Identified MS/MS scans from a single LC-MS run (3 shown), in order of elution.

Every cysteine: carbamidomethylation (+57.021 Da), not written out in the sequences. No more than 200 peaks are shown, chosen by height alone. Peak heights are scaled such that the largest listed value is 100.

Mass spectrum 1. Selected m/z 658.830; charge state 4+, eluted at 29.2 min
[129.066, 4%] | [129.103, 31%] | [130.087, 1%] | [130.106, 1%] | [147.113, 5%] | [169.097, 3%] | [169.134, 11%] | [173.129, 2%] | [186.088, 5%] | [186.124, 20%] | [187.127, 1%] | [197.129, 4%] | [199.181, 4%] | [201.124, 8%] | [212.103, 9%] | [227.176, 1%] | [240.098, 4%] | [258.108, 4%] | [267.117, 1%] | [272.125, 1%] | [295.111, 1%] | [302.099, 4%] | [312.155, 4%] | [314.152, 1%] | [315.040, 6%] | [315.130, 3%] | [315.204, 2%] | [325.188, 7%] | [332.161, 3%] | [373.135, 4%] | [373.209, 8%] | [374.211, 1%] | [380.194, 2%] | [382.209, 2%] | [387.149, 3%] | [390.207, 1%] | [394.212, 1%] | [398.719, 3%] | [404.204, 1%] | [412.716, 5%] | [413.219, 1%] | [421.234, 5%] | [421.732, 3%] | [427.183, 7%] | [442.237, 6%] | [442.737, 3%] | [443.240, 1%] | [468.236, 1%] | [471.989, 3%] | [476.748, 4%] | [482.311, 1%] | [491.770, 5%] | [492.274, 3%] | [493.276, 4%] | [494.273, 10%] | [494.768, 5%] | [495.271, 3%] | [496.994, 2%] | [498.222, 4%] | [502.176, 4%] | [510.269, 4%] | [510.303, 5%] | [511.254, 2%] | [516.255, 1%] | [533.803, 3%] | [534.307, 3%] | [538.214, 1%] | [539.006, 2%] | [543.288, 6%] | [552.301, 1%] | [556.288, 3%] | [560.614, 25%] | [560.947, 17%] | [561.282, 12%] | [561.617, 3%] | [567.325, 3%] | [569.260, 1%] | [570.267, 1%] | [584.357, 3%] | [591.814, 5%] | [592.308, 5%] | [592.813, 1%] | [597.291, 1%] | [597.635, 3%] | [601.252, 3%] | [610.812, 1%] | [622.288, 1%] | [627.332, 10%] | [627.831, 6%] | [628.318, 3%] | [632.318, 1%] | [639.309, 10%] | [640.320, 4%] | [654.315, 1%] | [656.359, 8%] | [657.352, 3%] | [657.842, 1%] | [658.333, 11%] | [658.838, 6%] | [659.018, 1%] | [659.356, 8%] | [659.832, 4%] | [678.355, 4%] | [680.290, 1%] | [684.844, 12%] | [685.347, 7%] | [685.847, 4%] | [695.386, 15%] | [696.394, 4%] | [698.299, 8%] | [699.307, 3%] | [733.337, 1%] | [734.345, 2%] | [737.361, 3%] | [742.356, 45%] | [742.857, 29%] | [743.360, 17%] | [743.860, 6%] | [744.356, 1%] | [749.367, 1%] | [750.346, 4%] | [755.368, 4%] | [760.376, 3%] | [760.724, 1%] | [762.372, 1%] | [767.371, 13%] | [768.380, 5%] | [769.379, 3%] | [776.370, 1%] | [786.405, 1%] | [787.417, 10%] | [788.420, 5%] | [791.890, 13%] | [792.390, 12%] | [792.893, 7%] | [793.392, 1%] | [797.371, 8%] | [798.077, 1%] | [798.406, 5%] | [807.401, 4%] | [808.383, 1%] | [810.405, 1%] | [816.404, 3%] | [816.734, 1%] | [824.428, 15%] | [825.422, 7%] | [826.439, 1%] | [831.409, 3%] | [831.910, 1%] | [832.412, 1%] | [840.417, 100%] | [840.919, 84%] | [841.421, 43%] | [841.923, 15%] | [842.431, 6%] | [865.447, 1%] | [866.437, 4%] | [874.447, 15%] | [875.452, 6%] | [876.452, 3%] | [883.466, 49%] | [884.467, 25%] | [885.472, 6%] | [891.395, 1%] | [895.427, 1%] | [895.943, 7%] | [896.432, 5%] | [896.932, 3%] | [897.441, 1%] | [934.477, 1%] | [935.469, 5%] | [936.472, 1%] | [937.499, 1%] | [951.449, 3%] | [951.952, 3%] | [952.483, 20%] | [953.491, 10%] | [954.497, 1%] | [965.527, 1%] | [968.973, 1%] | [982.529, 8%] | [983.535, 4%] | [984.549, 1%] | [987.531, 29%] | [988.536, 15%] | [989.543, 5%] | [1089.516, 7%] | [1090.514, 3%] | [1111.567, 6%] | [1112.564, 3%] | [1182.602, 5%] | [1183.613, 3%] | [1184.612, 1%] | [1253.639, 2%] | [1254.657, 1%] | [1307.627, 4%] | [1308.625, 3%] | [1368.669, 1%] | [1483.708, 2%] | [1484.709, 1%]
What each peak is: y1 at 147.113, y3 at 373.209, y6 at 786.405, y7 at 883.466, y7^2 at 442.237, y8 at 982.529, y8^2 at 491.770, y9 at 1111.567, y9^2 at 556.288, y10 at 1182.602, y10^2 at 591.814, y11 at 1253.639, y11^2 at 627.332, y12 at 1368.669, y12^2 at 684.844, y13 at 1483.708, y13^2 at 742.356, y14^2 at 791.890, y15^2 at 840.417, y15^3 at 560.614, y17^2 at 968.973, b2 at 186.124, b5 at 510.303, b6 at 567.325, b7 at 695.386, b8 at 824.428, b8^2 at 412.716, b9 at 952.483, b9^2 at 476.748, b12^2 at 632.318, y1-H2O at 129.103, y1-NH3 at 130.087, y7-H2O at 865.447, y7-NH3 at 866.437, y15-H2O^2 at 831.409, y16-NH3^2 at 895.943, b2-NH3 at 169.097, b4-NH3 at 380.194, b5-NH3 at 493.276, b7-NH3 at 678.355, b8-NH3 at 807.401, b8-NH3^2 at 404.204, b9-H2O at 934.477, b9-NH3 at 935.469, b9-NH3^2 at 468.236, a5 at 482.311, PV-CO internal at 169.134, GQ internal at 186.088, PV internal at 197.129, PN internal at 212.103, QE-H2O internal at 240.098, QE internal at 258.108, AAE internal at 272.125, DDA internal at 302.099, PVD internal at 312.155, GQE internal at 315.130, PNI internal at 325.188, DDAA internal at 373.135, PNIG internal at 382.209, DAAE internal at 387.149, PVDD internal at 427.183, PVDDA internal at 498.222, PNIGQ internal at 510.269, PVDDAA internal at 569.260, PNIGQE internal at 639.309, PQREPE internal at 737.361, y1-H2O M+1 at 130.106, b2 M+1 at 187.127, y3 M+1 at 374.211, b8^2 M+1 at 413.219, y7^2 M+1 at 442.737, y7^2 M+2 at 443.240, y8^2 M+1 at 492.274, y15^3 M+1 at 560.947, y15^3 M+2 at 561.282, y15^3 M+3 at 561.617, PVDDAA internal M+1 at 570.267, y11^2 M+1 at 627.831, y12^2 M+1 at 685.347, y12^2 M+2 at 685.847, b7 M+1 at 696.394, y13^2 M+1 at 742.857, y13^2 M+2 at 743.360, y13^2 M+3 at 743.860, y14^2 M+1 at 792.390, y14^2 M+2 at 792.893, y14^2 M+3 at 793.392, y15-H2O^2 M+1 at 831.910, y15-H2O^2 M+2 at 832.412, y15^2 M+1 at 840.919, y15^2 M+2 at 841.421, y15^2 M+3 at 841.923, y7 M+1 at 884.467, y7 M+2 at 885.472, b9-NH3 M+1 at 936.472, b9 M+1 at 953.491, b9 M+2 at 954.497, y8 M+1 at 983.535, y9 M+1 at 1112.564, y10 M+1 at 1183.613, y10 M+2 at 1184.612, y13 M+1 at 1484.709
Sequences that fit:
1) GKPNIGQEQPVDDAAEVPQREPEK selected as M+1	0.90
Share of listed intensity explained: 71%
Backbone bonds with an ion: 17 of 23
Protein match: Protein OS-9 (OS9, Q13438)
Organism: Homo sapiens
Neutral mass: 2631.291 Da (M+1 peak)

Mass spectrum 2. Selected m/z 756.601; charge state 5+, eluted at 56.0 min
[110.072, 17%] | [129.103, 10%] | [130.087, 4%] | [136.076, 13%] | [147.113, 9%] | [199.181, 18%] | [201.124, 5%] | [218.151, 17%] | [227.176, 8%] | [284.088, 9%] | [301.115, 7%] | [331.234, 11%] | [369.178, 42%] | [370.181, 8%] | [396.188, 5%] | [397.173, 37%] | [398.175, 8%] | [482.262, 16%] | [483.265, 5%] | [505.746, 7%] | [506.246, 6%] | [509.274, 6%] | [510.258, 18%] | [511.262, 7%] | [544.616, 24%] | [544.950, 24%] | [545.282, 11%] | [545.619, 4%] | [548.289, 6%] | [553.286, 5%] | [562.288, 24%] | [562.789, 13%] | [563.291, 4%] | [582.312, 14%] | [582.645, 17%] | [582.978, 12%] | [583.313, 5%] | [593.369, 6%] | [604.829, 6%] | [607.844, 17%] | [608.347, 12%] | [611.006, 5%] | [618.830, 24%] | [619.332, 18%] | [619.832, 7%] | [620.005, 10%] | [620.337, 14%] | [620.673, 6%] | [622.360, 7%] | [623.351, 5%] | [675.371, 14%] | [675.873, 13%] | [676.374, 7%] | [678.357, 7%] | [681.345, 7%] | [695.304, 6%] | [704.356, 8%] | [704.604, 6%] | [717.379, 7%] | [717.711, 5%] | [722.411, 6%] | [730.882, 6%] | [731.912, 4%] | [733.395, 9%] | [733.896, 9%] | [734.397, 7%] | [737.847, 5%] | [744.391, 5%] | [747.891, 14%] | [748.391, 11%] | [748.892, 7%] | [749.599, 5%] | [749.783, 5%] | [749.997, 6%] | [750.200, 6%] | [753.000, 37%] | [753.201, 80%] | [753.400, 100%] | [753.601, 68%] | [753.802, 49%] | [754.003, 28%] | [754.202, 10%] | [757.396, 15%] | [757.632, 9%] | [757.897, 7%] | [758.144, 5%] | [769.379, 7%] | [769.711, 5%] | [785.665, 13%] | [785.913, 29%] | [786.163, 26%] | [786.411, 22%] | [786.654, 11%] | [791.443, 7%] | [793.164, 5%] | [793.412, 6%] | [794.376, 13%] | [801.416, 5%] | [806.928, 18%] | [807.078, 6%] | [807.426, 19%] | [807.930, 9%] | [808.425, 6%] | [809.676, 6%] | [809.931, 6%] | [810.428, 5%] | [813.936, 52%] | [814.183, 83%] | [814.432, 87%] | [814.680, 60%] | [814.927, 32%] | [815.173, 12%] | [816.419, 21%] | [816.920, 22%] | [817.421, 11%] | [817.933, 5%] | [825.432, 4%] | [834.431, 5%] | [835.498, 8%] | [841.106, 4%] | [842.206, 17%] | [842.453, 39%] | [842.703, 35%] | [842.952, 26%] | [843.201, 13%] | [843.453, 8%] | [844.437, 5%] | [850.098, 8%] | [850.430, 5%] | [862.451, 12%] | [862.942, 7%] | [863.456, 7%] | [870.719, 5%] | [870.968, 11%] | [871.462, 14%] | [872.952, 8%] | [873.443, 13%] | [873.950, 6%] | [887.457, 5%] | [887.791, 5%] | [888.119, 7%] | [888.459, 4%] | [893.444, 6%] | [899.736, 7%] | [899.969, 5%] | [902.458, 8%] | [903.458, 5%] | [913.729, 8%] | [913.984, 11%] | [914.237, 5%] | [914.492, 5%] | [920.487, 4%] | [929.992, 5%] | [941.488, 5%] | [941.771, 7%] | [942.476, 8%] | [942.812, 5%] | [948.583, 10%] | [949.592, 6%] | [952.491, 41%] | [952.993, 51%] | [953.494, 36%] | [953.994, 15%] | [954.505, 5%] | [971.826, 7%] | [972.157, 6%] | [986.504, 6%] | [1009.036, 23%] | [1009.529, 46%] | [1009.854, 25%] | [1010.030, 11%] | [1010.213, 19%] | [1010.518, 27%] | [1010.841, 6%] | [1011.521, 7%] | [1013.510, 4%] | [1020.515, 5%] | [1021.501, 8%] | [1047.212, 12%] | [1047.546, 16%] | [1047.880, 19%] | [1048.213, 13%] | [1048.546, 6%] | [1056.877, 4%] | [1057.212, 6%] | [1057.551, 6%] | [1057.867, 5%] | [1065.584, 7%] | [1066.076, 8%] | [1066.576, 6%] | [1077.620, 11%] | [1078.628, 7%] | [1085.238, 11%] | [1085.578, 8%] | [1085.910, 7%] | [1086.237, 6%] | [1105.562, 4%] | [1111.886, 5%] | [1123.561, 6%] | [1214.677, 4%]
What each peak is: y1 at 147.113, y2 at 218.151, y3 at 331.234, y5 at 593.369, y6 at 722.411, y7 at 835.498, y8 at 948.583, y9 at 1077.620, y10 at 1214.677, y10^2 at 607.844, y13^2 at 733.395, y14^2 at 806.928, y15^2 at 870.968, y16^2 at 952.491, y17^2 at 1009.036, y18^2 at 1065.584, y25^3 at 1009.529, y26^3 at 1047.212, b3 at 301.115, b14^2 at 825.432, y1-H2O at 129.103, y1-NH3 at 130.087, y2-NH3 at 201.124, y15-NH3^2 at 862.451, b3-NH3 at 284.088, b4-H2O at 396.188, b4-NH3 at 397.173, b5-H2O at 509.274, b5-NH3 at 510.258, b6-H2O at 622.360, b6-NH3 at 623.351, b13-H2O^2 at 747.891, b14-H2O^2 at 816.419, b15-H2O^2 at 872.952, b15-NH3^2 at 873.443, b16-NH3^2 at 929.992, parent-H2O^5 at 753.000, parent-NH3^5 at 753.201, imm H at 110.072, imm Y at 136.076, b4-NH3 M+1 at 398.175, b5-NH3 M+1 at 511.262, y10^2 M+1 at 608.347, y13^2 M+1 at 733.896, y13^2 M+2 at 734.397, b13-H2O^2 M+1 at 748.391, b13-H2O^2 M+2 at 748.892, parent-NH3^5 M+1 at 753.400, parent-NH3^5 M+2 at 753.601, parent-NH3^5 M+3 at 753.802, y14^2 M+1 at 807.426, y14^2 M+2 at 807.930, y14^2 M+3 at 808.425, b14-H2O^2 M+1 at 816.920, b14-H2O^2 M+2 at 817.421, y15^2 M+1 at 871.462, b15-NH3^2 M+1 at 873.950, y8 M+1 at 949.592, y16^2 M+1 at 952.993, y16^2 M+2 at 953.494, y16^2 M+3 at 953.994, y26^3 M+1 at 1047.546, y26^3 M+2 at 1047.880, y26^3 M+3 at 1048.213, y9 M+1 at 1078.628
Sequences that fit:
1) QGDLIIINSSRWEHLIYQFGGHHELIEYVIAK	0.99
Share of listed intensity explained: 42%
Backbone bonds with an ion: 18 of 31
Protein match: Probable imidazolonepropionase (AMDHD1, Q96NU7)
Organism: Homo sapiens
Neutral mass: 3777.969 Da

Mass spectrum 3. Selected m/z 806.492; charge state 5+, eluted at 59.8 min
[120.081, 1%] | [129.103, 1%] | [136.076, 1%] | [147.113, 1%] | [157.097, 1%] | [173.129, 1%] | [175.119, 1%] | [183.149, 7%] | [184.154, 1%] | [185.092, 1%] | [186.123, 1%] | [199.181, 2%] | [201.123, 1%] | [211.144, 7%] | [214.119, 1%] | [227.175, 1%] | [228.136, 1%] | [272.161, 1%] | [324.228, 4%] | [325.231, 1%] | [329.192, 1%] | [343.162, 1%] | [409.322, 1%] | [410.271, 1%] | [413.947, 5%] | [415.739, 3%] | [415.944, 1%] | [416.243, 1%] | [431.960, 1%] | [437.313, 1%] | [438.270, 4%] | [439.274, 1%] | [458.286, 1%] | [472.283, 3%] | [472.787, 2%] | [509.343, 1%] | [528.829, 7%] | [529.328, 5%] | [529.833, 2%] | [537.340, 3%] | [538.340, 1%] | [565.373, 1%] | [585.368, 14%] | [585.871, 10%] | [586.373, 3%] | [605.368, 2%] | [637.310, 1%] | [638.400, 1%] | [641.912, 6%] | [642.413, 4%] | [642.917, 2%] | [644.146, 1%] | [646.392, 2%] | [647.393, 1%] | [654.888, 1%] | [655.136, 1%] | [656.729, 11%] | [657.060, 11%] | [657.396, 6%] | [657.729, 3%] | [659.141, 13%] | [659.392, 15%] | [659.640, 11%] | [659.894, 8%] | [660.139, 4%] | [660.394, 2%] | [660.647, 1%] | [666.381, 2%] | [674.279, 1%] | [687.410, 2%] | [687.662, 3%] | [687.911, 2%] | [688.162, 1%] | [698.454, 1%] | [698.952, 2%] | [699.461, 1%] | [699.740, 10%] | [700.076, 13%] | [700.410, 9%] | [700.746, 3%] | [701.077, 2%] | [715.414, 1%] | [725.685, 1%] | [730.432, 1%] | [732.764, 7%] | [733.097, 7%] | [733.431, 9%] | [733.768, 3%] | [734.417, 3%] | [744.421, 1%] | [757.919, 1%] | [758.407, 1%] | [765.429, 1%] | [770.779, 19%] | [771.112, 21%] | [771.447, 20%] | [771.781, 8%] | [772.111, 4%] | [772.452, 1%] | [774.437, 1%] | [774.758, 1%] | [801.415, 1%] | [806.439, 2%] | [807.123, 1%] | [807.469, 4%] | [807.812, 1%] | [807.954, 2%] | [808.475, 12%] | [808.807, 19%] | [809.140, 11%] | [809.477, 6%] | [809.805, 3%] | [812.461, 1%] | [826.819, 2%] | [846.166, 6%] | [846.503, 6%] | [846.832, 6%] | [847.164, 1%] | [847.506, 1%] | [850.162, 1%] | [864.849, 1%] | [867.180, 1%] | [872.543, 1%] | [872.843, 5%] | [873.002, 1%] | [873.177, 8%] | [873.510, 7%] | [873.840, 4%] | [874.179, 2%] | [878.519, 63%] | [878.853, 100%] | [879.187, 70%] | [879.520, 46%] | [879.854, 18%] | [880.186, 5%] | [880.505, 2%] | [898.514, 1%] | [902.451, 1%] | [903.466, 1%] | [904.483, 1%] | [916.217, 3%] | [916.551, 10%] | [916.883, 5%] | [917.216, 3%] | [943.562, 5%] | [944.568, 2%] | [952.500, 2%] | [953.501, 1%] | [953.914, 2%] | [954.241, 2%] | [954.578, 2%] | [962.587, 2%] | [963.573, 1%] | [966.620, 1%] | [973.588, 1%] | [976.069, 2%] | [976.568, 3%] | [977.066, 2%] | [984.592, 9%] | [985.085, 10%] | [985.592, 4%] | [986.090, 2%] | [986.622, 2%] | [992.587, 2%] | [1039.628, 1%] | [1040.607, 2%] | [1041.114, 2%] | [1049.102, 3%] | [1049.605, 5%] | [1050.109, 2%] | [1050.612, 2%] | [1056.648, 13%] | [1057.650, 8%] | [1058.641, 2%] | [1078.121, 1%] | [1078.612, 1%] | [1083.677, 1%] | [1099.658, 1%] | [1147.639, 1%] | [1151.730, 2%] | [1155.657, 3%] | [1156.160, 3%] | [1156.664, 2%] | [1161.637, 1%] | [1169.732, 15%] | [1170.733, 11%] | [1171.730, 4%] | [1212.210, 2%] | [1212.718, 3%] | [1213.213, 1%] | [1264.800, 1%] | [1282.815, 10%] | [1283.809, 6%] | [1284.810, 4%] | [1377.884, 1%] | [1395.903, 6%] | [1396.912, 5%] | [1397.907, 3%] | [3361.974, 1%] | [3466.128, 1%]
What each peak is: y1 at 175.119, y3 at 329.192, y18^2 at 984.592, y18^3 at 656.729, y19^2 at 1049.102, y19^3 at 699.740, y20^3 at 732.764, y21^2 at 1155.657, y21^3 at 770.779, y22^2 at 1212.210, y22^3 at 808.475, y23^3 at 846.166, y24^3 at 878.519, y25^3 at 916.217, y26^3 at 953.914, b2 at 185.092, b6 at 605.368, b9 at 943.562, b10 at 1056.648, b11 at 1169.732, b12 at 1282.815, b13 at 1395.903, y18-NH3^2 at 976.069, y19-NH3^2 at 1040.607, b7-H2O at 715.414, b8-H2O at 812.461, b10-NH3 at 1039.628, b11-H2O at 1151.730, b12-H2O at 1264.800, b13-H2O at 1377.884, a2 at 157.097, PL-CO internal at 183.149, NV-CO internal at 186.123, LL-CO internal at 199.181, PL internal at 211.144, NV internal at 214.119, LL internal at 227.175, LN internal at 228.136, PLL internal at 324.228, NVE internal at 343.162, PLLL internal at 437.313, PLLN internal at 438.270, PLLNV internal at 537.340, PPPLLQ internal at 646.392, PLLNVE internal at 666.381, PL-CO internal M+1 at 184.154, PLL internal M+1 at 325.231, PLLN internal M+1 at 439.274, PLLNV internal M+1 at 538.340, PPPLLQ internal M+1 at 647.393, y18^3 M+1 at 657.060, y18^3 M+2 at 657.396, y18^3 M+3 at 657.729, y19^3 M+1 at 700.076, y19^3 M+2 at 700.410, y19^3 M+3 at 700.746, y20^3 M+1 at 733.097, y20^3 M+2 at 733.431, y20^3 M+3 at 733.768, y21^3 M+1 at 771.112, y21^3 M+2 at 771.447, y21^3 M+3 at 771.781, y22^3 M+1 at 808.807, y22^3 M+2 at 809.140, y22^3 M+3 at 809.477, y23^3 M+1 at 846.503, y23^3 M+2 at 846.832, y23^3 M+3 at 847.164, y24^3 M+1 at 878.853, y24^3 M+2 at 879.187, y24^3 M+3 at 879.520, b9 M+1 at 944.568, y26^3 M+1 at 954.241, y26^3 M+2 at 954.578, y18-NH3^2 M+1 at 976.568, y18-NH3^2 M+2 at 977.066, y19-NH3^2 M+1 at 1041.114, y19^2 M+1 at 1049.605, y19^2 M+2 at 1050.109, y19^2 M+3 at 1050.612, b10 M+1 at 1057.650, y21^2 M+1 at 1156.160, y21^2 M+2 at 1156.664, b11 M+1 at 1170.733, b11 M+2 at 1171.730, y22^2 M+1 at 1212.718, y22^2 M+2 at 1213.213, b12 M+1 at 1283.809, b12 M+2 at 1284.810, b13 M+1 at 1396.912, b13 M+2 at 1397.907
Sequences that fit:
1) SPPPLLQPLLLLLPLLNVEPSGATLIRIPLHRVQPGR	0.85
Share of listed intensity explained: 71%
Backbone bonds with an ion: 15 of 36
Protein match: Napsin-A (NAPSA, O96009)
Organism: Homo sapiens
Neutral mass: 4027.424 Da

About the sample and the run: The sample derives from Homo sapiens. The peptides come from proteins digested with trypsin. The fragments were produced by HCD.